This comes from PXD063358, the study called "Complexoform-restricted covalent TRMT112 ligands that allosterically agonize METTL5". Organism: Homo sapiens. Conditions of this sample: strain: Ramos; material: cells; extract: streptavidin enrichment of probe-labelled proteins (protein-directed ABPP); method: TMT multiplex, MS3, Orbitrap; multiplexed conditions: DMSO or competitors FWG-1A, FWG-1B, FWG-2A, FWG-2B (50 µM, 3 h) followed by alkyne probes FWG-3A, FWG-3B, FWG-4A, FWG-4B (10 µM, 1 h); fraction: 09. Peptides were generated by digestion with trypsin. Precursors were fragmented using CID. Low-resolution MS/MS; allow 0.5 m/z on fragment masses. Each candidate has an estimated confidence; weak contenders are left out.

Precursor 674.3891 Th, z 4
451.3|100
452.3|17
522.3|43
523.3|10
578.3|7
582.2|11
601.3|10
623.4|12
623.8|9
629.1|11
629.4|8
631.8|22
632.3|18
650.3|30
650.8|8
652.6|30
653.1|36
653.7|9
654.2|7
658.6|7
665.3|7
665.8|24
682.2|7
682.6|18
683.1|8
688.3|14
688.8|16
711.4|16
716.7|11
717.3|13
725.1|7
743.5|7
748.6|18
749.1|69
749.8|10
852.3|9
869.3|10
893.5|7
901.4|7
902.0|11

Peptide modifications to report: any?
Yes, the peptide carries a TMTpro tag on K2 and a TMTpro tag on K20.

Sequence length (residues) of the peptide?
The peptide has 20 residues.

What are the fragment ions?
451.3 = y1, 522.3 = y2, 650.3 = y3, 893.5 = y6, 711.4 = b3, 688.3 = b9²⁺, 902.0 = b14²⁺, 631.8 = y10²⁺ or b8²⁺, 716.7 = y12²⁺ or b10²⁺, 452.3 = y1+i, 523.3 = y2+i

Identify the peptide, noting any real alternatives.
DK(tmtpro)YPNLQVIGGNVVTAAQAK(tmtpro)
Match probability: 0.99

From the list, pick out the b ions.
b3, b9 and b14.

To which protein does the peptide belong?
Inosine-5'-monophosphate dehydrogenase 2 (IMPDH2, P12268), residues 292 to 311.

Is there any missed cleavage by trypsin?
Missed sites: 1, after K2.

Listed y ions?
y1, y2, y3 and y6.